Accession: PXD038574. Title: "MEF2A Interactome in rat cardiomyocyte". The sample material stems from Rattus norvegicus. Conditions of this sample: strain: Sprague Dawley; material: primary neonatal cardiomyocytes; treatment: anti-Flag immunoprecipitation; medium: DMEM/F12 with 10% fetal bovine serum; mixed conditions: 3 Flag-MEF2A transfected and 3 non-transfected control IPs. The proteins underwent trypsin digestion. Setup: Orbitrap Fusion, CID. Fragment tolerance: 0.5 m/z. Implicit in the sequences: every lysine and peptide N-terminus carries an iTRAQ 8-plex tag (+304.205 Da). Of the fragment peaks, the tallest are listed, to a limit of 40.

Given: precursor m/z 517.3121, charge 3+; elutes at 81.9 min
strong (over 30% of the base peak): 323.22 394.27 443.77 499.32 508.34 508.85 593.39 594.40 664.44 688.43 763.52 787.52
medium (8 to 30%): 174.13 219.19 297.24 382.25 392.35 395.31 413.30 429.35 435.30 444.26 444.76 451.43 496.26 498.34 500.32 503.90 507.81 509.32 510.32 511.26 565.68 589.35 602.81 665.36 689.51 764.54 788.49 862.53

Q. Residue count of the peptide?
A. Its length is 12 residues.

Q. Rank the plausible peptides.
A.
1. NLGVVVAPHALR: 99%

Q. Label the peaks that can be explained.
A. 297.24 y5^2, 382.25 y7^2, 443.77 b6^2, 496.26 y4, 589.35 b3, 593.39 y5, 594.40 y5 13C, 664.44 y6, 665.36 y6 13C, 688.43 b4 or b11^2, 763.52 y7, 764.54 y7 13C, 787.52 b5, 788.49 b5 13C, 862.53 y8